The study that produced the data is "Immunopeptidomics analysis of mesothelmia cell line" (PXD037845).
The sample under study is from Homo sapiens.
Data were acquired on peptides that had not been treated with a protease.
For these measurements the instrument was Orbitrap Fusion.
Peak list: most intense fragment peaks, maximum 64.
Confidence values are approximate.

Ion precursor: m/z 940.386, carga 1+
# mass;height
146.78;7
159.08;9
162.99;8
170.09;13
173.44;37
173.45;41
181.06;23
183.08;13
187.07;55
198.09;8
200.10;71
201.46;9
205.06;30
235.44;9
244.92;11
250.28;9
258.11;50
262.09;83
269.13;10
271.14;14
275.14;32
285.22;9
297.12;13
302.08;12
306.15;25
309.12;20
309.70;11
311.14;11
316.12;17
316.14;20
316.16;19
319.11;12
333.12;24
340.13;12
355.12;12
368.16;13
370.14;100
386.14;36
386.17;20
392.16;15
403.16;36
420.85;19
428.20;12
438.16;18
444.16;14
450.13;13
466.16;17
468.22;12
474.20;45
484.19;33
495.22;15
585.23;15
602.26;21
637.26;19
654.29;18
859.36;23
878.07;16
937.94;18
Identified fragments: y3 (370.14); b2 (187.07); b3 (258.11); y4 (484.19); y3-CH4SO (306.15); internal ANM(ox) (333.12); b4 (386.17); internal AQA (271.14); b4-H2O (368.16); internal NM(ox)G (319.11); a2 (159.08)
Top hit: GEAQANM(ox)GF - 0.99
Chemical formula: C38H57N11O15S; Theoretical neutral mass: 939.3756 Da; Explained intensity: 27%; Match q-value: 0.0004; Source protein: GTP-binding protein 2 (GTPBP2, Q9BX10); Residues: 594-602; Precursor neutral mass: 939.379 Da; Residues the ladder does not order: G1-E2, M7-F9